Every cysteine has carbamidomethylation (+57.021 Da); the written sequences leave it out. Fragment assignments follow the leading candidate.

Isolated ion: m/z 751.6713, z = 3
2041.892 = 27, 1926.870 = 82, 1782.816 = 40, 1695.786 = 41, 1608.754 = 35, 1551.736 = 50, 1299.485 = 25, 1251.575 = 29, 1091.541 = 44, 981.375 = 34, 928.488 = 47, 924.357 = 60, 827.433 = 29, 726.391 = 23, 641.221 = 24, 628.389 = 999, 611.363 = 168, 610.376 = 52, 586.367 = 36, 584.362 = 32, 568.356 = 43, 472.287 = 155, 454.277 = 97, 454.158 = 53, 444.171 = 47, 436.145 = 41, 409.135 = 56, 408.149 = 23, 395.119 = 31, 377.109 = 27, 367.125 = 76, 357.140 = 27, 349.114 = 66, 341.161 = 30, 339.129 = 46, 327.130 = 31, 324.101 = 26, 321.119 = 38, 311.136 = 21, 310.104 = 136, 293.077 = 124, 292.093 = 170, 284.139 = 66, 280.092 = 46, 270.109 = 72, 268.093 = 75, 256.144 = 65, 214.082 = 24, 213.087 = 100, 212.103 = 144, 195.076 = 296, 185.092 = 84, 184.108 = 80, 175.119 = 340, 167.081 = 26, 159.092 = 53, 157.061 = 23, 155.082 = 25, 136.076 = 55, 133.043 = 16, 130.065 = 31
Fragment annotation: 628.39 is y_5+, 175.12 is y_1+, 195.08 is b_2-NH3+, 611.36 is y_5-NH3+, 212.10 is b_2+, 310.10 is b_3-NH3+, 213.09 is int(PD), 454.28 is int(PTVR), 185.09 is int(PD-CO), 1926.87 is y_17+, 184.11 is a_2+, 367.13 is b_4-NH3+, 270.11 is int(PDG), 284.14 is int(PW), 256.14 is int(PW-CO), 136.08 is immonium Y, 159.09 is immonium W, 454.16 is b_5-NH3+, 610.38 is y_5-H2O+, 1551.74 is y_12+, 444.17 is int(PWC), 928.49 is y_8-NH3+, 1091.54 is y_9-NH3+, 1695.79 is y_14+, 1782.82 is y_15+, 1608.75 is y_13+, 327.13 is b_3+, 341.16 is int(GPW), 1251.58 is y_10-NH3+, 827.43 is y_7-NH3+, 2041.89 is y_18+, 357.14 is int(PDGS), 324.10 is int(CY), 155.08 is int(GP), 726.39 is y_6-NH3+, 133.04 is immonium C(cam)
Interpretation: NPDGSSSGPWCYTTDPTVRR
Chance of being right: 90%
Modifications: only the fixed ones; Formula: C94H141N29O34S; Calculated mass: 2251.9916 Da; Share of listed intensity explained: 74%; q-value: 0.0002; Source protein: Prothrombin (F2, F7BFJ1); Protein's organism: Equus caballus; Observed mass: 2251.992 Da; Order taken from the database: N1-P2, G4-S5, P9-D15, P16-R19

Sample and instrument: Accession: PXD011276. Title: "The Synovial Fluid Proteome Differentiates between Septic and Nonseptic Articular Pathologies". Organism of origin: Equus caballus. Recorded for this sample: material: synovial fluid; health: osteochondrosis; extract: ProteoMiner low-abundance protein enrichment, on-bead tryptic digest. Enzyme: trypsin. Spectra were acquired on Q Exactive.